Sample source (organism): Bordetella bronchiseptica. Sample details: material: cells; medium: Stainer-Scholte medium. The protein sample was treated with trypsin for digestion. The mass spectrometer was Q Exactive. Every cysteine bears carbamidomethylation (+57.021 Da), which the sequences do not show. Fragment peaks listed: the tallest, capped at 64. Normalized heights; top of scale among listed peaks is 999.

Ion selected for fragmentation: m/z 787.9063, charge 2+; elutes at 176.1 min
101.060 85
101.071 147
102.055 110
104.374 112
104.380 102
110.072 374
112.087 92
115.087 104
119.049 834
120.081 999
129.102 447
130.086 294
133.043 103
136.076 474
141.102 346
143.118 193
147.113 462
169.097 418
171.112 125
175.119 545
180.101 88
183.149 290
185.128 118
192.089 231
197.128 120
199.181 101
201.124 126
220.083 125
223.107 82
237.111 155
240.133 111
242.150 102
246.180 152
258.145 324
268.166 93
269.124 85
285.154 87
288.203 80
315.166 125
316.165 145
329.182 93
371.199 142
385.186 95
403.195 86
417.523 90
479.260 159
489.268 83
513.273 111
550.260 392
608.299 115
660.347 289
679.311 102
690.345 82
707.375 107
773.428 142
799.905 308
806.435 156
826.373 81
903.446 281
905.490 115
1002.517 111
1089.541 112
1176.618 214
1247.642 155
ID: GIPAFSVDEAVAAAEK (strong)
Mods: none | Mass error: -0.5 ppm | Matched intensity: 32% | Backbone bonds with an ion: 7 of 15 | From protein: Succinate--CoA ligase [ADP-forming] subunit beta (sucC, Q7WKM5) | Species: Bordetella bronchiseptica | Neutral mass: 1573.798 Da
Fragment annotation:
120.081 → F immonium
147.113 → y1+
129.102 → y1-H2O+
258.145 → y2-H2O+
130.086 → y1-NH3+
903.446 → y9+
143.118 → a2+
316.165 → internal PAF
171.112 → b2+
1089.541 → y11+
1002.517 → y10+
102.055 → E immonium
242.150 → internal AVA
268.166 → b3+
329.182 → y3-H2O+
403.195 → internal PAFS
489.268 → y5+